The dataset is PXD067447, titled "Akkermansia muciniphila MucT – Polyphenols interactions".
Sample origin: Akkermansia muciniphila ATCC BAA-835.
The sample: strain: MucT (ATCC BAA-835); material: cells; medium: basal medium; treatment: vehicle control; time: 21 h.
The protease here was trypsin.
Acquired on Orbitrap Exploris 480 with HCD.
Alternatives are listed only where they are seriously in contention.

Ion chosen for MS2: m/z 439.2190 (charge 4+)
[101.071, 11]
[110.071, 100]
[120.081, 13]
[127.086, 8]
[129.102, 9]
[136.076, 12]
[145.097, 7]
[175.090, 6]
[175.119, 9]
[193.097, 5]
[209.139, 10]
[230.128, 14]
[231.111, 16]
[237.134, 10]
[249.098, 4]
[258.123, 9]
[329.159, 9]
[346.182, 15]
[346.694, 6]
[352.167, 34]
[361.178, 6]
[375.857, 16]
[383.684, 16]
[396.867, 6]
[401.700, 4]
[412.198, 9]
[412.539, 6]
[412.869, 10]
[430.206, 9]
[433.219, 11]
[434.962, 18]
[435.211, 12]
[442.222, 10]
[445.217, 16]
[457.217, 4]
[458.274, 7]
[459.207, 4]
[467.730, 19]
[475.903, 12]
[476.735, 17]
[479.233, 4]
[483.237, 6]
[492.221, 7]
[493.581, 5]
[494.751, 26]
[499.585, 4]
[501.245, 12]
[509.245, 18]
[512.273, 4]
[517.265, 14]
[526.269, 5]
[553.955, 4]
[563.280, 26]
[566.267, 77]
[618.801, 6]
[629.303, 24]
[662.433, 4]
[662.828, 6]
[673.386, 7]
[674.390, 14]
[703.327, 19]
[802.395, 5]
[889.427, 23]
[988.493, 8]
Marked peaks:
ion	m/z
y(1)	175.12
y(3)	346.18
y(4)	509.25
y(5)	566.27
y(6)	703.33
y(6)++	352.17
y(7)	802.40
y(7)++	401.70
y(8)	889.43
y(8)++	445.22
y(9)	988.49
y(9)++	494.75
y(10)++	563.28
y(10)+++	375.86
y(12)++	662.83
y(12)+++	442.22
y(14)+++	493.58
b(4)	430.21
b(5)	501.25
b(6)	629.30
b(7)++	383.68
b(8)++	433.22
b(9)++	476.74
b(10)++	526.27
b(11)+++	396.87
y(4)-NH3	492.22
y(11)-NH3++	618.80
b(2)-H2O	258.12
b(3)-H2O	329.16
b(4)-H2O	412.20
b(5)-H2O	483.24
b(9)-H2O++	467.73
b(10)-H2O++	517.27
a(1)	101.07
prec-NH3++++	434.96
int. HV-CO	209.14
int. HV	237.13
int. VHGY	457.22
imm. H	110.07
imm. F	120.08
imm. Y	136.08
prec-NH3++++ isotope	435.21
Peptide candidates:
1) QFAT[-18.0106]AQHVSVHGYNGR (85%)
Modified residues: dehydration on T4 | Elemental formula: C77H112N26O22 | Monoisotopic mass: 1752.8444 Da | Explained intensity: 81% | Protein match: Uncharacterized protein (Amuc_1656, B2UM31)